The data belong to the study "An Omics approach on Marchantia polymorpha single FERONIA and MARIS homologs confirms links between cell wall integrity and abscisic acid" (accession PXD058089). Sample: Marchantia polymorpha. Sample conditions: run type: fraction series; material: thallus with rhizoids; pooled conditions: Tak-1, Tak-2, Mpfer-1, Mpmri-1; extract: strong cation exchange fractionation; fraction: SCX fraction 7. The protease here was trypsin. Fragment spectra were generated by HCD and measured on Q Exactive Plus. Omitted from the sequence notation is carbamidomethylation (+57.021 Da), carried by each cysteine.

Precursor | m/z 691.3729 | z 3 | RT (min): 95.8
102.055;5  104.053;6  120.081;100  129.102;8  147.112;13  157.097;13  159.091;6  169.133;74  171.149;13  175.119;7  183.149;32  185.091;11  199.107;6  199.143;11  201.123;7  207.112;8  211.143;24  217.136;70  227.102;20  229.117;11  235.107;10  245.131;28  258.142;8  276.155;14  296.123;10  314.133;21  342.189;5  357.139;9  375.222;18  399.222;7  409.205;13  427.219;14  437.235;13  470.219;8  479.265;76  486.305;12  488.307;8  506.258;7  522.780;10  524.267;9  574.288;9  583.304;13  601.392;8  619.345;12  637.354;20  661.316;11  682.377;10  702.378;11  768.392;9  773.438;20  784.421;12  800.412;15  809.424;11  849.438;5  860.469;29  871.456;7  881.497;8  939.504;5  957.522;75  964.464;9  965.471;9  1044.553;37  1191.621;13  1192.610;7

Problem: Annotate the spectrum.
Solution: 147.112 [y1 +K]; 276.155 [y2 +E]; 375.222 [y3 +V]; 488.307 [y4 +I]; 601.392 [y5 +L]; 773.438 [y7 +GD]; 860.469 [y8 +S]; 957.522 [y9 +P]; 479.265 [y9(2+)]; 1044.553 [y10 +S]; 522.780 [y10(2+)]; 1191.621 [y11 +F]; 809.424 [y15(2+)]; 245.131 [b2 +LM]; 768.392 [b7]; 129.102 [y1-H2O]; 258.142 [y2-H2O]; 939.504 [y9-H2O]; 800.412 [y15-H2O(2+)]; 217.136 [a2]; 157.097 [internal SP-CO]; 183.149 [internal PL-CO]; 185.091 [internal SP]; 199.107 [internal PE-CO]; 201.123 [internal SL]; 207.112 [internal FS-CO]; 211.143 [internal PL]; 227.102 [internal PE]; 229.117 [internal DL]; 235.107 [internal FS]; 296.123 [internal PES-H2O]; 314.133 [internal PES]; 357.139 [internal PSGD]; 399.222 [internal GDLI]; 427.219 [internal LPES]; 437.235 [internal PLPE]; 470.219 [internal PSGDL]; 524.267 [internal PLPES]; 574.288 [internal PESLF]; 583.304 [internal PSGDLI]; 637.354 [internal PLPESL]; 661.316 [internal PESLFS]; 102.055 [Imm-E]; 104.053 [Imm-M]; 120.081 [Imm-F]

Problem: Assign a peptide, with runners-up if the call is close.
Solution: LMPLPESLFSPSGDLIVEK, 99%

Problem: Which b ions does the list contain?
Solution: b2 and b7.